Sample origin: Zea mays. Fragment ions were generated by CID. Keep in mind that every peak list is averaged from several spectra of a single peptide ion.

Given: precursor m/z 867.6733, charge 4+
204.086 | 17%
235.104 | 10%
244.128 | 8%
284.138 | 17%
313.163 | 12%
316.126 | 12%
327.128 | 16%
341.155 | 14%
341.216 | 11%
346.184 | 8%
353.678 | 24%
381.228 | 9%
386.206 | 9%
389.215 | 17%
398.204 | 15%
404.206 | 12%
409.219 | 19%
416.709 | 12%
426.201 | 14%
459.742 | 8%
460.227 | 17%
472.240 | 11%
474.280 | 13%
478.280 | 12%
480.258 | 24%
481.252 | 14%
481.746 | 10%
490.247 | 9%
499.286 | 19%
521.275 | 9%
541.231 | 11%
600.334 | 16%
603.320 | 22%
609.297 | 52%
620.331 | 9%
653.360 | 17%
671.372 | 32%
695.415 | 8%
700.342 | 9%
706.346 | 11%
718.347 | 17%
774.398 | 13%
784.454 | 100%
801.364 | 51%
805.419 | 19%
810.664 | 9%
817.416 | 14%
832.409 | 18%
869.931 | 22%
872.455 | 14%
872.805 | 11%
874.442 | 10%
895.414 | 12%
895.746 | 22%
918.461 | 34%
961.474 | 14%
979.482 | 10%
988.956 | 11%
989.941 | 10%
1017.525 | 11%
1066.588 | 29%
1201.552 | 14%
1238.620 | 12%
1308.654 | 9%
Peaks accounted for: 346.184 y3 +NGR, 474.280 y4 +K, 603.320 y5 +E, 718.347 y6 +D, 817.416 y7 +V, 409.219 y7++, 918.461 y8 +T, 459.742 y8++, 1017.525 y9 +V, 1308.654 y12 +AGY, 988.956 y17++, 1201.552 y22++, 801.364 y22+++, 895.414 y25+++ +PGQ, 386.206 b4, 499.286 b5 +I, 600.334 b6 +T, 671.372 b7 +A, 784.454 b8 +L, 1066.588 b11 +PGQ, 700.342 y6-H2O, 653.360 b7-H2O, 235.104 internal YA, 244.128 internal DK, 327.128 internal PDGG, 426.201 internal PDGGV, 472.240 internal VDEK, 541.231 internal PDGGVD, 895.746 y25+++ isotope
Top candidate: AADKITALPGQPDGGVDFDQYAGYVTVDEKNGR
Probability correct: 90%
Could also be: none found
Molecular formula: C151H231N41O53